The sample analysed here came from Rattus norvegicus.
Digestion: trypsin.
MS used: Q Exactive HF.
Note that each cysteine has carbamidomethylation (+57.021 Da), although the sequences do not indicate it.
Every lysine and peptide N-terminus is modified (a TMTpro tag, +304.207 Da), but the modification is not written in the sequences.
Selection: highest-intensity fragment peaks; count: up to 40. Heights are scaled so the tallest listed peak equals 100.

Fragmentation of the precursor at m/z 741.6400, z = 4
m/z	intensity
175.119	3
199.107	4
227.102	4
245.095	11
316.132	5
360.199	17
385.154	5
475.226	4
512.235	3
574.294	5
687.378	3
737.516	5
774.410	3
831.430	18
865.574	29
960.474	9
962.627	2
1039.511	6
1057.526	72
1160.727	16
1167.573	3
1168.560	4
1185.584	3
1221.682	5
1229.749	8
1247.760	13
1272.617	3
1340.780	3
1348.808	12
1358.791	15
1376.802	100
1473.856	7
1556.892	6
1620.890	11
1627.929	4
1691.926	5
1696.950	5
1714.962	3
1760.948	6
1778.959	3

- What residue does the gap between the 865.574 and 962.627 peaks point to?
  The match is proline (P): gap 97.053, residue mass 97.053.

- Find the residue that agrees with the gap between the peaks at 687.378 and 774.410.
  Here the gap is 87.032, a match for serine (S) with its residue mass of 87.032.

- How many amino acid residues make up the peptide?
  It has 22 residues.

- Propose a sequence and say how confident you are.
  KQPPTSEPM[+15.9949]ASQPEGSLVDGQR (99%)

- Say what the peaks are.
  y1 = 175.119, internal PT = 199.107, internal EP = 227.102, internal PM[+15.9949] = 245.095, internal PM[+15.9949]A = 316.132, y3 = 360.199, y4 = 475.226, internal PPTSE = 512.235, y5 = 574.294, y6 = 687.378, b1 = 737.516, y7 = 774.410, y8 = 831.430, b2 = 865.574, y9 = 960.474, b3 = 962.627, y10-H2O = 1039.511, y10 = 1057.526, b5 = 1160.727, y11-H2O = 1167.573, y11-NH3 = 1168.560, y11 = 1185.584, b6-H2O = 1229.749, b6 = 1247.760, y12 = 1272.617, a7 = 1348.808, b7-H2O = 1358.791, b7 = 1376.802, b8 = 1473.856, b9-CH4SO = 1556.892, b9 = 1620.890, b10-CH4SO = 1627.929, b10 = 1691.926, b11-CH4SO = 1714.962, b11-H2O = 1760.948, b11 = 1778.959

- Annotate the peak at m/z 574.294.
  Identity of m/z 574.294: y5 - the last 5 residues (VDGQR), charge 1+.

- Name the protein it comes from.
  Spectrin beta chain, non-erythrocytic 2 (Sptbn2, Q9QWN8), residues 2096 to 2117.